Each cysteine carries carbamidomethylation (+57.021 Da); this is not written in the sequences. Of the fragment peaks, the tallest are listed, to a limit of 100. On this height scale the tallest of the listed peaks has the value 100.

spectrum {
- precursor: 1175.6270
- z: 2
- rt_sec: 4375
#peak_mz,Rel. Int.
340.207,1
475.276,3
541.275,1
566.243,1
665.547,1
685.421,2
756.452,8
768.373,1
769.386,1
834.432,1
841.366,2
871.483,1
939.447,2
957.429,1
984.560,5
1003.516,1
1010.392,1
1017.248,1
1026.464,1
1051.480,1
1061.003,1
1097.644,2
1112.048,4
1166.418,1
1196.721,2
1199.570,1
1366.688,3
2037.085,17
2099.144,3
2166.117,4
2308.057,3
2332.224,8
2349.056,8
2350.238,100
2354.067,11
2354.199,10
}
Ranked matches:
  LAEPQTQGNSQVLLDAPIQLSK (90%)
Monoisotopic mass: 2349.2540 Da; Precursor mass error: -6.2 ppm; Cleavages seen: 11 of 21; Protein: ATP-binding cassette sub-family F member 3 (ABCF3, A4FUE2); Location: 74-95; Taxon: Bos taurus; Order not fixed by the main ion series: L1-A2, P4-Q7, G8-N9, P17-K22
Identified fragments: 2350.238 [precursor] | 2037.085 [y19] | 756.452 [y7] | 984.560 [y9] | 2166.117 [y20] | 1366.688 [b13] | 685.421 [y6] | 939.447 [b9] | 1196.721 [y11] | 1097.644 [y10] | 768.373 [b7] | 871.483 [y8] | 1026.464 [b10]

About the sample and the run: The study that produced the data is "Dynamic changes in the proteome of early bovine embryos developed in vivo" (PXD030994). Source organism: Bos taurus. The sample: strain: Holstein (donor dams); material: pooled embryos; setting: developed in vivo; time: blastocyst. Proteins were digested with trypsin. Mass spectrometer used: timsTOF Pro.